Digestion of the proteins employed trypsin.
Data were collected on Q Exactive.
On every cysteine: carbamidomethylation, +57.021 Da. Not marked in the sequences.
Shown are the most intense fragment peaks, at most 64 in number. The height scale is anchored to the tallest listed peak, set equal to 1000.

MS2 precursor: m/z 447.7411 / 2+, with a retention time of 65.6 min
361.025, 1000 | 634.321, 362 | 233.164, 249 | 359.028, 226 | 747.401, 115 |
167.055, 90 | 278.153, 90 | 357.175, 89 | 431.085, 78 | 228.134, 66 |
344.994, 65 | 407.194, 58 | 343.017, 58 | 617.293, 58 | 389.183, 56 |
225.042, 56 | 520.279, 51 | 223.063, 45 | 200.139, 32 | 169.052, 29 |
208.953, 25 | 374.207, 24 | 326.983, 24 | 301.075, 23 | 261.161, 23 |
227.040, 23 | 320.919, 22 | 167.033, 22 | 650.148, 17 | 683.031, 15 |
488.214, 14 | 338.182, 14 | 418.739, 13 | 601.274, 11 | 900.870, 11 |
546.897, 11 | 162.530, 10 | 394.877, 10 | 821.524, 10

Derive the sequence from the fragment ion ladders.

The neutral mass of the precursor (m/z 447.7411, 2+) is 893.468 Da.

y series, read from the C-terminus, starting from water plus a proton (19.018):
y2 278.153: +259.135 = perhaps K + M (order unknown)
y3 407.194: +129.041 = E
y4 520.279: +113.085 = L/I
y5 634.321: +114.042 = N
y6 747.401: +113.080 = L/I
How far from the last y ion to MH+? 147.07 = F

Together the steps give FLNLE<gap 259.135>, with each open stretch written as its mass. L is written for L/I.

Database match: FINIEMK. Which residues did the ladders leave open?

Gap 259.135 -> MK (259.135)
The peptide's calculated mass is 893.468 Da.

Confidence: 99%
Ions assigned: y2 at 278.15 | y3 at 407.19 | y4 at 520.28 | y5 at 634.32 | y6 at 747.40 | y6++ at 374.21 | b2 at 261.16 | y3-H2O at 389.18 | y5-NH3 at 617.29 | a2 at 233.16 | int NIE at 357.18 | int NIEM at 488.21